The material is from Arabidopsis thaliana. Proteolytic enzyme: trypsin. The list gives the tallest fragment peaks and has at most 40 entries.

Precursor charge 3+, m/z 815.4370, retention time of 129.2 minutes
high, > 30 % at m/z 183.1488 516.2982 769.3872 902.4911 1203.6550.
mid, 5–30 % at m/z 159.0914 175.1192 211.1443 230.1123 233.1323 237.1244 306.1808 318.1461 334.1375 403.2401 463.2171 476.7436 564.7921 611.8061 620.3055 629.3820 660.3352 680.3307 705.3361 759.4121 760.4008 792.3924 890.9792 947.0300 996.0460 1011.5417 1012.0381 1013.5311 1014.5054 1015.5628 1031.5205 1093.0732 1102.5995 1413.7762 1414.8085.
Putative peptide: M(ox)IGITQVGSQPITSISWLPMLR, confident
Modified residues: oxidation on M1
Theoretical neutral mass: 2443.2967 Da
Precursor mass error: -3.1 ppm
Cleavages seen: 11 of 21
Neutral mass: 2443.289 Da
Termini: one end was not made by the enzyme
Marked peaks: Imm-W at 159.0914; y1 at 175.1192; internal PI-28 at 183.1488; internal PI at 211.1443; internal TQ at 230.1123; a2 at 233.1323; b3 at 318.1461; y4 at 516.2982; y5 at 629.3820; b6 at 660.3352; b7 at 759.4121; y7 at 902.4911; b10-17 at 1014.5054; y8 at 1015.5628; b10 at 1031.5205; y9 at 1102.5995; y10 at 1203.6550; y12 at 1413.7762